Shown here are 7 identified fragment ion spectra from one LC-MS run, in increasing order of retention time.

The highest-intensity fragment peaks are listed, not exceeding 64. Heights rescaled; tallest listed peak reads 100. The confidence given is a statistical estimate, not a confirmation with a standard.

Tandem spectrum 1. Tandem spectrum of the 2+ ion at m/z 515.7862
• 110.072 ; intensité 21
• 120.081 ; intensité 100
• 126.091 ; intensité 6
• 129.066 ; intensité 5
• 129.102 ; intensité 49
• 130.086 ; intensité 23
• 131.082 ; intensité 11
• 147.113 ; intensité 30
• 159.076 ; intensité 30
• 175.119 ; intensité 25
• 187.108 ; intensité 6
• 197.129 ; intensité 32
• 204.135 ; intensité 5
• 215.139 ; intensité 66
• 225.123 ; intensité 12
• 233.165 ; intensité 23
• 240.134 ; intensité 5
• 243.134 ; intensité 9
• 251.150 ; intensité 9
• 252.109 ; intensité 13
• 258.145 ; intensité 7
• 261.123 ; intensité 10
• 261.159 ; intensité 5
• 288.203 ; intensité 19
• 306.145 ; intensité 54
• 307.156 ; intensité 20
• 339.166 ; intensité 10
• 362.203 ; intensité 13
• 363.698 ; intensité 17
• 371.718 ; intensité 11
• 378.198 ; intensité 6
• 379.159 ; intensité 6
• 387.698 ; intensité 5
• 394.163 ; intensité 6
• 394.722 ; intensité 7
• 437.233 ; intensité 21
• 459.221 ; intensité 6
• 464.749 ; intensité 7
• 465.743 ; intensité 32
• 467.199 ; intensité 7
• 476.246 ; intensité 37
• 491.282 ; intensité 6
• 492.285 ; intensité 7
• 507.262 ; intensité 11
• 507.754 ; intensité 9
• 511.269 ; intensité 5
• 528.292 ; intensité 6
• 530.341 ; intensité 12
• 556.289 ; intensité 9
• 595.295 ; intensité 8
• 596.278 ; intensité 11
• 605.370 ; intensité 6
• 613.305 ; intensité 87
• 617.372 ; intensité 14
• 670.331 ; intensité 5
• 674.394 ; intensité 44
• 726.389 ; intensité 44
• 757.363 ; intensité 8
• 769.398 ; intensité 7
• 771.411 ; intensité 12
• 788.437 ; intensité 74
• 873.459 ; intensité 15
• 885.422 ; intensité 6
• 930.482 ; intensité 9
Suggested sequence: EINGSK(+114.04)IR (confident, 99%)
Assigned peaks: 175.119 = y1, 215.139 = a2, 225.123 = b2-18, 243.134 = b2, 288.203 = y2, 339.166 = b3-18, 394.722 = y6^2, 530.341 = y3, 617.372 = y4, 674.394 = y5, 771.411 = y6-17, 788.437 = y6
Likely co-fragmented peptide: TGFIHNSQK, 2+, precursor 516.27. Ions: 147.113 = y1, 159.076 = b2, 306.145 = b3, 362.203 = y3, 476.246 = y4, 556.289 = b5, 613.305 = y5, 670.331 = b6, 726.389 = y6, 757.363 = b7, 873.459 = y7, 885.422 = b8, 930.482 = y8

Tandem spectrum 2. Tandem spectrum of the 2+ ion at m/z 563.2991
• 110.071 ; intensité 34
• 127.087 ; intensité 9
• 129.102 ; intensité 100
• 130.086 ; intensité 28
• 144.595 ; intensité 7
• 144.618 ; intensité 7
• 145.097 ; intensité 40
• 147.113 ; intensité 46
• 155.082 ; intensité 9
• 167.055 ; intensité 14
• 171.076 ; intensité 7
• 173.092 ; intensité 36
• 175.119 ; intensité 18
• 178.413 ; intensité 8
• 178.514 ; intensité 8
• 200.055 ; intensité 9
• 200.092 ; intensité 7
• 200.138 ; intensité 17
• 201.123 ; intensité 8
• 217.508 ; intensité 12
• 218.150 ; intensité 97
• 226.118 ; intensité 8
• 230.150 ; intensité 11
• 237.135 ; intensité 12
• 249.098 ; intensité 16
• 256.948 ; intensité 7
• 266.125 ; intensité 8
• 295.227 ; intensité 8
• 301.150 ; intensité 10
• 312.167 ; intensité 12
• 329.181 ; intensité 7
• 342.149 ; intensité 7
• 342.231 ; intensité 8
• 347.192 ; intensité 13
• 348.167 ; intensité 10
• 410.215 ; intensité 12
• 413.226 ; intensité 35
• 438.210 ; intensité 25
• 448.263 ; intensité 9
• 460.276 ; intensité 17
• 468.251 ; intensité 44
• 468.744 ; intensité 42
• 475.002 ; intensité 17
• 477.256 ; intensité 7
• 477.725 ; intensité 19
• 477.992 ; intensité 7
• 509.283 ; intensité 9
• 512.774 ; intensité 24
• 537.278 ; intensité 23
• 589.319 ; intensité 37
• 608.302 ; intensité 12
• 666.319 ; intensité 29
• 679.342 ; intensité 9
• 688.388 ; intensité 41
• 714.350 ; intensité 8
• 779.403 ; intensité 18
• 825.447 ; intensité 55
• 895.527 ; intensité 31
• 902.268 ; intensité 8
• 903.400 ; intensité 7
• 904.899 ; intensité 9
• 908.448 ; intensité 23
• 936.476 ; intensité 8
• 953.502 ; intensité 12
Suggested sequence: TAQHVEIEAK (confident, 99%)
Assigned peaks: 110.071 = H immonium, 129.102 = y1-18, 130.086 = y1-17, 145.097 = a2, 147.113 = y1, 155.082 = b2-18, 173.092 = b2, 200.138 = y2-18, 201.123 = y2-17, 218.150 = y2, 237.135 = internal-HV, 266.125 = internal-QH, 301.150 = b3, 329.181 = y3-18, 347.192 = y3, 410.215 = a4, 413.226 = y7^2, 438.210 = b4, 460.276 = y4, 468.251 = y8-18^2, 468.744 = y8-17^2, 477.256 = y8^2, 509.283 = a5, 512.774 = y9^2, 537.278 = b5, 589.319 = y5, 666.319 = b6, 688.388 = y6, 779.403 = b7, 825.447 = y7, 908.448 = b8, 936.476 = y8-17, 953.502 = y8

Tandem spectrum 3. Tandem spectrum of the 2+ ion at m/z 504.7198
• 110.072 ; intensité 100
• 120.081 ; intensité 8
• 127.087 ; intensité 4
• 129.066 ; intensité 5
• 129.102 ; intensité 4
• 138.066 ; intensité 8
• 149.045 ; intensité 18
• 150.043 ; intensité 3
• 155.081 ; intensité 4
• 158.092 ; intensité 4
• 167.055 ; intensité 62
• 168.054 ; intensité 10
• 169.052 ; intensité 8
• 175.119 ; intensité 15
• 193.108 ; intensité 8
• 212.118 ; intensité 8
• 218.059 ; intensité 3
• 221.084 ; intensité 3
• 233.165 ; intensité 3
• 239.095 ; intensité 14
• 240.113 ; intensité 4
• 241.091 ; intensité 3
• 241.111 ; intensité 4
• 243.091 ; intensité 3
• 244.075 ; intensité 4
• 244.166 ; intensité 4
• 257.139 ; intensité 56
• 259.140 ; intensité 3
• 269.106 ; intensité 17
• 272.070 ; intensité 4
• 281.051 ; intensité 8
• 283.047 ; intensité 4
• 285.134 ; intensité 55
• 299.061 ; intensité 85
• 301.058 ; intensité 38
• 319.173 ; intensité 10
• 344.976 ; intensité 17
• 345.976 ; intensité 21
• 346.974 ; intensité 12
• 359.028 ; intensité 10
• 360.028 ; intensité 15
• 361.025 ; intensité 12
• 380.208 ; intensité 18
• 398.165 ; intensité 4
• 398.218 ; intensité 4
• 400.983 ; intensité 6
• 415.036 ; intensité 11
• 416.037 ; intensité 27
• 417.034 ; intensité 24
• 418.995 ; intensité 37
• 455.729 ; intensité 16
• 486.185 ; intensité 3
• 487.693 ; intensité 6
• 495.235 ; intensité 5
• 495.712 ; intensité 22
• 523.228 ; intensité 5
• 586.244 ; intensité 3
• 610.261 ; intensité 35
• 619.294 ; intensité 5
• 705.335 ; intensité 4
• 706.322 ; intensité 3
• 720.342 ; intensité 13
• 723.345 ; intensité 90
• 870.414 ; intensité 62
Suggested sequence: QC(+57.02)TNWGSR (fairly confident, 90%)
Assigned peaks: 158.092 = y1-17, 175.119 = y1, 272.070 = b2-17, 319.173 = y3, 486.185 = b4-18, 495.712 = precursor-18^2, 619.294 = y5, 720.342 = y6
Likely co-fragmented peptide: HFLSSC(+57.02)TR, 2+, precursor 504.24. Ions: 285.134 = b2, 398.218 = b3, 523.228 = y4, 610.261 = y5, 723.345 = y6, 870.414 = y7

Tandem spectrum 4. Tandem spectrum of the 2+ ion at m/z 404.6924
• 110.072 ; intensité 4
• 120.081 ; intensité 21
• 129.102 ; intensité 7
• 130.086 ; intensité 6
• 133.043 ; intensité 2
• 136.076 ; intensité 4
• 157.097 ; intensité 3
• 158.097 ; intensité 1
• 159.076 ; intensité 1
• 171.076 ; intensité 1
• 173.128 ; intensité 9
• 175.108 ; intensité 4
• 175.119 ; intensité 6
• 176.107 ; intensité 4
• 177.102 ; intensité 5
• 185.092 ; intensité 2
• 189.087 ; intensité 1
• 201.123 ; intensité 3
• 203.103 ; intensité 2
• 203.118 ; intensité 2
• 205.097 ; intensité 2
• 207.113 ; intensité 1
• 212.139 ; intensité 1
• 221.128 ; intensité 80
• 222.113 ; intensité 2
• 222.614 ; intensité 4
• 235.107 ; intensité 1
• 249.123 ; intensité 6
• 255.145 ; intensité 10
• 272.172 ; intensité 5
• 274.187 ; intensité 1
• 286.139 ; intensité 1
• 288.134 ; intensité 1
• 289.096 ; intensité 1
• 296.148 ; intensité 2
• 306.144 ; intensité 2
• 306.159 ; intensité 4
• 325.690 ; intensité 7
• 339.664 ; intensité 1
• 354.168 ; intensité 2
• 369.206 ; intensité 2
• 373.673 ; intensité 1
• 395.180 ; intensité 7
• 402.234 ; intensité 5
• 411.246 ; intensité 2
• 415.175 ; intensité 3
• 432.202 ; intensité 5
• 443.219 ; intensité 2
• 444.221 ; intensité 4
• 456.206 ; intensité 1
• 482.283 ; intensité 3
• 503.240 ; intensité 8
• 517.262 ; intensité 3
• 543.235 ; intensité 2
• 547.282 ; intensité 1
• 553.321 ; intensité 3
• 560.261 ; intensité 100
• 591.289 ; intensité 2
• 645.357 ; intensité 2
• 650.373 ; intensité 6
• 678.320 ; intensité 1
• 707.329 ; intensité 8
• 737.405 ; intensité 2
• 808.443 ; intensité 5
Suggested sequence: TFGAC(+57.02)PR (confident, 99%)
Assigned peaks: 120.081 = F immonium, 133.043 = C(cam) immonium, 175.119 = y1, 177.102 = internal-FG-28, 205.097 = internal-FG, 221.128 = a2, 249.123 = b2, 255.145 = y2-17, 272.172 = y2, 288.134 = b3-18, 289.096 = internal-GAC(+57.02), 306.144 = b3, 354.168 = y6^2, 415.175 = y3-17, 432.202 = y3, 503.240 = y4, 543.235 = y5-17, 560.261 = y5, 707.329 = y6

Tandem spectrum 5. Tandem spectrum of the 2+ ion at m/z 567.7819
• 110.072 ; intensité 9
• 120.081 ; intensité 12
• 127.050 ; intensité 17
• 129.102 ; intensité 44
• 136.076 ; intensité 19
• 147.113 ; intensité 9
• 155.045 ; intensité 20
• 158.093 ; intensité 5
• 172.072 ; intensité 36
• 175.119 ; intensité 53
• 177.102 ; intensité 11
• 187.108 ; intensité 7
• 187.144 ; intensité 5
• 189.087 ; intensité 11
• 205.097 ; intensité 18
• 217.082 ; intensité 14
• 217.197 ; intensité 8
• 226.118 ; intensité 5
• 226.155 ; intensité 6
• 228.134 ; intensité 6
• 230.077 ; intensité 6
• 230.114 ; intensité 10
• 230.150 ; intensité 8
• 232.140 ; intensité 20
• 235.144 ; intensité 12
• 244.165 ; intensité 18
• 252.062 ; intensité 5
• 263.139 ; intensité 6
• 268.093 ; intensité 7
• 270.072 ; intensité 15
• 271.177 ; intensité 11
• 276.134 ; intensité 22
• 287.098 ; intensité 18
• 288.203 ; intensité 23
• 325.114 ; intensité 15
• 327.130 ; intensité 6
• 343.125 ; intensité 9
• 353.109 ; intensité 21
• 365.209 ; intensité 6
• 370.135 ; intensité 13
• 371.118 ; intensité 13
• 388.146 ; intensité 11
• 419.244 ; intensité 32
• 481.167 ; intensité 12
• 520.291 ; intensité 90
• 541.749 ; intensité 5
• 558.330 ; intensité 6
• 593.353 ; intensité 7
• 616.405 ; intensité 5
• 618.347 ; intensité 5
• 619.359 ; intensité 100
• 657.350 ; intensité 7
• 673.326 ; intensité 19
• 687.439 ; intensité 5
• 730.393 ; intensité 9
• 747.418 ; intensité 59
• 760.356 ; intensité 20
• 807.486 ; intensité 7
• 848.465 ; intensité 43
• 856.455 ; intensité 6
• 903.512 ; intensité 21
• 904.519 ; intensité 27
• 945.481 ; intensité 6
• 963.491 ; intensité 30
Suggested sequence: GNDTQVTMIR (confident, 99%)
Assigned peaks: 155.045 = b2-17, 158.093 = y1-17, 172.072 = b2, 175.119 = y1, 189.087 = internal-DT-28, 217.082 = internal-DT, 228.134 = internal-QV, 230.077 = internal-ND, 230.114 = internal-TQ, 270.072 = b3-17, 271.177 = y2-17, 287.098 = b3, 288.203 = y2, 365.209 = y6-18^2, 370.135 = b4-18, 371.118 = b4-17, 388.146 = b4, 419.244 = y3, 520.291 = y4, 619.359 = y5, 730.393 = y6-17, 747.418 = y6, 848.465 = y7, 945.481 = y8-18, 963.491 = y8

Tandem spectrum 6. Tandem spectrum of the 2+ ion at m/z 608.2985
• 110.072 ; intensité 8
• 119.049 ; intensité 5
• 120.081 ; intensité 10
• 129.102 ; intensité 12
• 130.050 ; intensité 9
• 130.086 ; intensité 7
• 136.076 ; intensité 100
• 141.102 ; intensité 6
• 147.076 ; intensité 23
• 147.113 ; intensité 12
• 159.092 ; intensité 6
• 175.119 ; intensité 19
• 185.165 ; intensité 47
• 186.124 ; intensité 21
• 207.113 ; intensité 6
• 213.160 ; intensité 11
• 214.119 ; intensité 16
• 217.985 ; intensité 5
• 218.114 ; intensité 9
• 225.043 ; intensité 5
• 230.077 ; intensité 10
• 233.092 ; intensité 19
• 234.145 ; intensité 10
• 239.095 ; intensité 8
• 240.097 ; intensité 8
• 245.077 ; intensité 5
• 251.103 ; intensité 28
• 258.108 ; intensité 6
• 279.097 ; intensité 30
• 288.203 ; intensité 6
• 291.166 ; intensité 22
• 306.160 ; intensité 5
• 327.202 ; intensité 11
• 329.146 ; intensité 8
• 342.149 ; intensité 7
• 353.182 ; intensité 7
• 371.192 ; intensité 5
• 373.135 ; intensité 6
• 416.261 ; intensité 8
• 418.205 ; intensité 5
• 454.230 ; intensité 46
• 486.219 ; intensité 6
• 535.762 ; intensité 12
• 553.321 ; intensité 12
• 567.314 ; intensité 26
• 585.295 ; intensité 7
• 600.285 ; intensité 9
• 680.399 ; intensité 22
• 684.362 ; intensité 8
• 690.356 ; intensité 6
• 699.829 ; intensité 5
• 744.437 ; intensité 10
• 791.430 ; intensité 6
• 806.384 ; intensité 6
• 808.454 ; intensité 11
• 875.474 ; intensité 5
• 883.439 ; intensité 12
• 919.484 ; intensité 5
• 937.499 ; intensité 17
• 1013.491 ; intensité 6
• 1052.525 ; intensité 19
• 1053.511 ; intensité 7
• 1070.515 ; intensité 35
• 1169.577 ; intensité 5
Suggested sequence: YDEQLIYGSK (confident, 99%)
Assigned peaks: 129.102 = y1-18, 130.086 = y1-17, 136.076 = Y immonium, 147.113 = y1, 234.145 = y2, 240.097 = internal-EQ-18, 245.077 = internal-DE, 251.103 = a2, 258.108 = internal-EQ, 279.097 = b2, 291.166 = y3, 353.182 = internal-EQL-18, 371.192 = internal-EQL, 373.135 = internal-DEQ, 454.230 = y4, 486.219 = internal-DEQL, 567.314 = y5, 680.399 = y6, 791.430 = y7-17, 808.454 = y7, 919.484 = y8-18, 937.499 = y8, 1052.525 = y9

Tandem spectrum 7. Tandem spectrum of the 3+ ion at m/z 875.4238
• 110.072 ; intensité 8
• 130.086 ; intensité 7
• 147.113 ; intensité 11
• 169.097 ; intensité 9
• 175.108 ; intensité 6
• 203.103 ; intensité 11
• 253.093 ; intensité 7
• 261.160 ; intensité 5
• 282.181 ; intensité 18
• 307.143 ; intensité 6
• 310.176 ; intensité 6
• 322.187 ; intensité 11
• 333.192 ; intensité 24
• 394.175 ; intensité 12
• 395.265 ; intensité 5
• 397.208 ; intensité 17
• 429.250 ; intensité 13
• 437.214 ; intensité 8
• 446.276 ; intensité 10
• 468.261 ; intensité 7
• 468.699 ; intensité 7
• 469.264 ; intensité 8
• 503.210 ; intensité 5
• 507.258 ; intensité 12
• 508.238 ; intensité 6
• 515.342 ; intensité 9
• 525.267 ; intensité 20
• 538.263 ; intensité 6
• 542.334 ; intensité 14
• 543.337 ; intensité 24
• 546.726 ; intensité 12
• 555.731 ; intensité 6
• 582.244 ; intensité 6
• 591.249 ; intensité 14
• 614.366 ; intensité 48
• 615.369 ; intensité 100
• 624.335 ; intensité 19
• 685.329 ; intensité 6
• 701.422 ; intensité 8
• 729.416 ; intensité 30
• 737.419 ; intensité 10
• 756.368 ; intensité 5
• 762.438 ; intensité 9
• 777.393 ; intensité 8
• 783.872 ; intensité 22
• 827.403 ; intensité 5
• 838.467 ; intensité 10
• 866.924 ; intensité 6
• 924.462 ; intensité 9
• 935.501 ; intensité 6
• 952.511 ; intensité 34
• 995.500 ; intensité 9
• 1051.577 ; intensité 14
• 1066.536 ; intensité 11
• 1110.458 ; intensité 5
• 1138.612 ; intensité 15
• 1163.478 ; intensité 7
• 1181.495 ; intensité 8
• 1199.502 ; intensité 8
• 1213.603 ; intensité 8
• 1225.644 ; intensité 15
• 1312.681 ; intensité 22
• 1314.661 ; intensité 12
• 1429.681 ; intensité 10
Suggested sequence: TTGSTSSGSSTSSALSSSVNTLVQSYK (confident, 99%)
Assigned peaks: 130.086 = y1-17, 147.113 = y1, 175.108 = a2, 203.103 = b2, 310.176 = y2, 397.208 = y3, 507.258 = y4-18, 508.238 = y4-17, 525.267 = y4, 624.335 = y5, 737.419 = y6, 838.467 = y7, 952.511 = y8, 1051.577 = y9, 1110.458 = b13-18, 1138.612 = y10, 1181.495 = b14-18, 1199.502 = b14, 1225.644 = y11, 1312.681 = y12

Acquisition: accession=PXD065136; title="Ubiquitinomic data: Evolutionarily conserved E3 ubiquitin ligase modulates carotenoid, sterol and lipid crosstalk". The biological source of the sample is Phaffia rhodozyma. Experimental condition: strain: CBS 6938; genotype: wild type; material: cells; time: 12 h culture; extract: K-ε-GG ubiquitin remnant peptide enrichment. The digestion used trypsin. Note that the data were acquired on Q Exactive HF-X with HCD fragmentation.